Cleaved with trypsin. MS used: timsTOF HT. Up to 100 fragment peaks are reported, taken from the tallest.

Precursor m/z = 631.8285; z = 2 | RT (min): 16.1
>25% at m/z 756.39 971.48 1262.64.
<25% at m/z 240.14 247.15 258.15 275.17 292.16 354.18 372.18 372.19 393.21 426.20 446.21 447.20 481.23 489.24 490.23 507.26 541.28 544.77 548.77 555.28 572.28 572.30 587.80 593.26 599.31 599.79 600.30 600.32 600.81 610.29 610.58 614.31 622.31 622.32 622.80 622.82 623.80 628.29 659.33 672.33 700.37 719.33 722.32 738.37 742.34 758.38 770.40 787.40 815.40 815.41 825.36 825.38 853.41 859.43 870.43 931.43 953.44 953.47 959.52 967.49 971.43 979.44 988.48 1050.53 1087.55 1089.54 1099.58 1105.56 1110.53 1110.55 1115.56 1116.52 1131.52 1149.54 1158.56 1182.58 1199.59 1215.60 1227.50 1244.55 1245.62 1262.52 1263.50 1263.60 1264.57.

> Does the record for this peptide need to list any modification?
None.

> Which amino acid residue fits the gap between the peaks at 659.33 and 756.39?
Delta = 97.06; match: proline (P) (residue mass 97.05).

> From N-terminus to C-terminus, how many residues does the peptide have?
A total of 11 residues.

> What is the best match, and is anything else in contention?
YKTNPSPAEQK (99%)

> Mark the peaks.
- 258.15: y2-NH3
- 275.17: y2
- 292.16: b2
- 393.21: b3
- 426.20: int. PAEQ
- 489.24: b4-H2O
- 490.23: b4-NH3
- 507.26: b4
- 541.28: y10-H2O^2+
- 555.28: y5-NH3
- 572.30: y5
- 610.29: int. PSPAEQ
- 622.82: p-H2O^2+
- 659.33: y6
- 738.37: y7-H2O
- 756.39: y7
- 853.41: y8-NH3
- 859.43: b8
- 870.43: y8
- 953.47: y9-H2O
- 971.48: y9
- 988.48: b9
- 1099.58: y10
- 1116.52: b10
- 1262.64: p

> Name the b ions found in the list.
b2, b3, b4, b8, b9 and b10.